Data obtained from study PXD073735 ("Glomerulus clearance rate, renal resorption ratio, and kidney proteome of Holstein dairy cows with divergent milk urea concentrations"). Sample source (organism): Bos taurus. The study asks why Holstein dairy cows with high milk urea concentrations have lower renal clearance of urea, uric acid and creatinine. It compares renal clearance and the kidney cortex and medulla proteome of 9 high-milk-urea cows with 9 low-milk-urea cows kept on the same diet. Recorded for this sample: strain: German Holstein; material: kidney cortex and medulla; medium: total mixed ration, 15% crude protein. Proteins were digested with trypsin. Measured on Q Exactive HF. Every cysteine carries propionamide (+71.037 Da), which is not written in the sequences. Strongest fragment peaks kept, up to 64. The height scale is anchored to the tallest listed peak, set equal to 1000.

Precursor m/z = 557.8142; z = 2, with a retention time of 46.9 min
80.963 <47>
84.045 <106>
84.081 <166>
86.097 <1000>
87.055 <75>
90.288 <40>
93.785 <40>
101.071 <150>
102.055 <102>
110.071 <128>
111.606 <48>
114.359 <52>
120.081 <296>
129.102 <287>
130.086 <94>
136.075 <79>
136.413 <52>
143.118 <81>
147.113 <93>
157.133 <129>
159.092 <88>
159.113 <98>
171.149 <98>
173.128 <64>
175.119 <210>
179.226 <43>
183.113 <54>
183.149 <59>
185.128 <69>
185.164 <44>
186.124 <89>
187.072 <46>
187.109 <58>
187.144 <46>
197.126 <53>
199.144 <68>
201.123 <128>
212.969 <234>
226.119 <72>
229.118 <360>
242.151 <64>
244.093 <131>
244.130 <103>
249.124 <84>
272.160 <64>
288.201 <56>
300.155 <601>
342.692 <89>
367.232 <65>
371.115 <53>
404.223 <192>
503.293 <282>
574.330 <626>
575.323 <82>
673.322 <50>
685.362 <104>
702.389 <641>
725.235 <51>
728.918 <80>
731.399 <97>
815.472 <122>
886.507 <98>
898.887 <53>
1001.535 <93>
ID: LDALQAVSAAR
Confidence: high
Not ruled out: n/a
Elemental formula: C47H83N15O16 | Calculated mass: 1113.6142 Da | Backbone bonds with an ion: 8 of 10 | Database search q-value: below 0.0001 | Protein's organism: Bos taurus
Peak annotations:
  175.119 y1
  404.223 y4
  503.293 y5
  574.330 y6
  702.389 y7
  815.472 y8
  886.507 y9
  1001.535 y10
  229.118 b2
  300.155 b3
  685.362 y7-17
  342.692 y7-18^2
  201.123 a2
  272.160 a3
  157.133 int. AL-28
  159.113 int. VS-28
  185.128 int. AL
  187.072 int. DA
  187.109 int. VS
  242.151 int. LQ
  84.045 Imm-Q-17
  86.097 Imm-L/I
  101.071 Imm-Q